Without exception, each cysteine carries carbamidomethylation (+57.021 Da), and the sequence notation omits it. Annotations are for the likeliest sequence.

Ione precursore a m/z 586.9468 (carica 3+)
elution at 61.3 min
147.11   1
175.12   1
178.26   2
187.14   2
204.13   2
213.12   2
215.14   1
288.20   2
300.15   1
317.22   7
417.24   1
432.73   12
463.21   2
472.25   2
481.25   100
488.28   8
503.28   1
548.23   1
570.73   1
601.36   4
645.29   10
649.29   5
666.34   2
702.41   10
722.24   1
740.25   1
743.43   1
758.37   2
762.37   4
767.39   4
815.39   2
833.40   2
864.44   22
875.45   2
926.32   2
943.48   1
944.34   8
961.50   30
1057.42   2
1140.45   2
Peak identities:
mz,ion
175.12,y1
288.20,y2
417.24,y3
488.28,y4
570.73,b11-H2O 2+
601.36,y5
702.41,y6
722.24,b7-H2O
740.25,b7
815.39,y15 2+
926.32,b9-H2O
944.34,b9
1057.42,b10
1140.45,b11-H2O
Putative IDs:
1) EAN(deam)HDGDFGITLAELR (90%)
Modifications: deamidation on N3
Molecular formula: C75H115N21O28
Precursor error: -2.0 ppm
Matched intensity: 17%
From protein: Calcium-transporting ATPase (ATP2B1, A0A2I3NF68)
Residues whose order the peaks leave open: A2-D7, F8-G9

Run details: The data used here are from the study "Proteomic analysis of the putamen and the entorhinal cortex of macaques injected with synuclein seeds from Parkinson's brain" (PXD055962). Sample details: organism: Papio (baboon). Enzyme used for proteolysis: trypsin. MS instrument: Orbitrap Fusion Lumos | fragmentation: HCD.